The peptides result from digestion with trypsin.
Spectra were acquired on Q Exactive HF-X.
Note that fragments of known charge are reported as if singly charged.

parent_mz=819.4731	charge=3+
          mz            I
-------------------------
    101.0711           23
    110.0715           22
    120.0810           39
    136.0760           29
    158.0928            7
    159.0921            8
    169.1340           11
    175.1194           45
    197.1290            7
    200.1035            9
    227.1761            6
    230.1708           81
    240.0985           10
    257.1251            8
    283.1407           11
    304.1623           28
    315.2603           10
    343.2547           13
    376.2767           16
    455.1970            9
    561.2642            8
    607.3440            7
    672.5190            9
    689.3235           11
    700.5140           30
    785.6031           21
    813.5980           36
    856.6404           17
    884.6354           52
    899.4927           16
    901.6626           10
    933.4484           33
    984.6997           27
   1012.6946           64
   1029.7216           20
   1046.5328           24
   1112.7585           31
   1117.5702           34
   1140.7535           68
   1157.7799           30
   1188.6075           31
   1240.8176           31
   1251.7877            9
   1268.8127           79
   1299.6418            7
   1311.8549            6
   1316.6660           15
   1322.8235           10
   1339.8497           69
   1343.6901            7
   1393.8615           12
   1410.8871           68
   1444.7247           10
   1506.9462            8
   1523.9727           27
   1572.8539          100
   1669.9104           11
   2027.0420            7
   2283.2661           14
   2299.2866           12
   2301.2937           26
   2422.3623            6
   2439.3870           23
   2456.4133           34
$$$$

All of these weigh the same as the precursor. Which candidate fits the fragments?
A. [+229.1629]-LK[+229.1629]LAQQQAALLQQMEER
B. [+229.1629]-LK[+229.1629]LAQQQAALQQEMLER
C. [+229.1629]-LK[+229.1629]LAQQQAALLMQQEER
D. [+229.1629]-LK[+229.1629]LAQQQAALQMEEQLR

[+229.1629]-LK[+229.1629]LAQQQAALLMQQEER, option C. Matching the b and y ions to the spectrum gives 18 for A, 18 for B, 20 for C and 17 for D.

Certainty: almost certain
Peaks accounted for: imm. Q = 101.07, y1-NH3 = 158.09, y1 = 175.12, internal AQ = 200.10, internal LL = 227.18, intact tag = 230.17, internal QQ = 257.13, y2 = 304.16, a1 = 315.26, b1 = 343.25, y4 = 561.26, a2 = 672.52, y5 = 689.32, b2 = 700.51, a3 = 785.60, b3 = 813.60, a4 = 856.64, b4 = 884.64, y7 = 933.45, a5 = 984.70, b5 = 1012.69, y8 = 1046.53, a6 = 1112.76, y9 = 1117.57, b6 = 1140.75, y10 = 1188.61, a7 = 1240.82, b7-NH3 = 1251.79, b7 = 1268.81, y11-NH3 = 1299.64, a8 = 1311.85, y11 = 1316.67, b8-NH3 = 1322.82, b8 = 1339.85, b9-NH3 = 1393.86, b9 = 1410.89, y12 = 1444.72, b10-NH3 = 1506.95, b10 = 1523.97, parent = 2456.41